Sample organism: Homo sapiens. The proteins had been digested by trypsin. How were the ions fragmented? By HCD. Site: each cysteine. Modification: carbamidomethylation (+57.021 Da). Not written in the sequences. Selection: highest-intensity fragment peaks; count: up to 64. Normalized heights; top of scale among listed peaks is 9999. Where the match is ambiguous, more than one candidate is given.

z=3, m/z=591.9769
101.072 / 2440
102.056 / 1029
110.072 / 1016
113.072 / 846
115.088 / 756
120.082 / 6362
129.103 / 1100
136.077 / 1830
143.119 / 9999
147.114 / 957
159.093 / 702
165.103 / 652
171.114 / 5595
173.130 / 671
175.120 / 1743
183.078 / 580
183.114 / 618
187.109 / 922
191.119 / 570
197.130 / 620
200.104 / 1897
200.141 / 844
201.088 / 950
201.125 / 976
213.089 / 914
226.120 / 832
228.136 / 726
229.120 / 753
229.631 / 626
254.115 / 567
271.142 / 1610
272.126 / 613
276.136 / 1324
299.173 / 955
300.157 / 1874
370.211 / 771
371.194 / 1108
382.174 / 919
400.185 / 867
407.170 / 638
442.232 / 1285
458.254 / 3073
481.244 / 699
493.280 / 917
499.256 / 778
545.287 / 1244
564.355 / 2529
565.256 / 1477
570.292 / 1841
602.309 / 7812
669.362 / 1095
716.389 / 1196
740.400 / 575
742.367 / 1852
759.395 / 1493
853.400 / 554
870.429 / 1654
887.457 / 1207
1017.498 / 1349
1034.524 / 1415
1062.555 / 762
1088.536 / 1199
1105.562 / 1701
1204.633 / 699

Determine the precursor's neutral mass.
It is 1772.909 Da, since (m/z − 1.00728) × 3 gives that value.

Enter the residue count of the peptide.
Residue count: 16.

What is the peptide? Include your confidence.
{"AVEAAQVAFQR(cit)GSPWR": 0.99}

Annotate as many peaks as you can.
{"a2": 143.119, "y5": 602.309, "immonium F": 120.082, "b2": 171.114, "y3": 458.254, "immonium Q": 101.072, "AQ internal": 200.104, "b3": 300.157, "y6-NH3": 742.367, "b6": 570.292, "y1": 175.120, "y9": 1105.562, "AAQ internal": 271.142, "y6": 759.395, "y8": 1034.524, "y8-NH3": 1017.498, "FQ internal": 276.136, "b5": 442.232, "y4": 545.287, "parent++": 887.457, "y9-NH3": 1088.536, "b4": 371.194, "b7": 669.362, "immonium E": 102.056, "VE-CO internal": 201.125, "AQV internal": 299.173, "EA internal": 201.088, "EAAQ internal": 400.185, "QV-CO internal": 200.141, "AAQV internal": 370.211, "VE internal": 229.120, "QV internal": 228.136, "immonium W": 159.093, "y10": 1204.633, "y3++": 229.631, "EAA internal": 272.126, "EA-H2O internal": 183.078, "b8": 740.400, "EAA-H2O internal": 254.115}

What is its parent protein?
Retinaldehyde dehydrogenase 3 (ALDH1A3, P47895), residues 74 to 89.

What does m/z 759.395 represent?
m/z 759.395 is assigned as y6, that is, the last 6 residues (RGSPWR), charge 1+.

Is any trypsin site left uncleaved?
None present.

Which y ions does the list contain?
y1, y3, y4, y5, y6, y8, y9 and y10.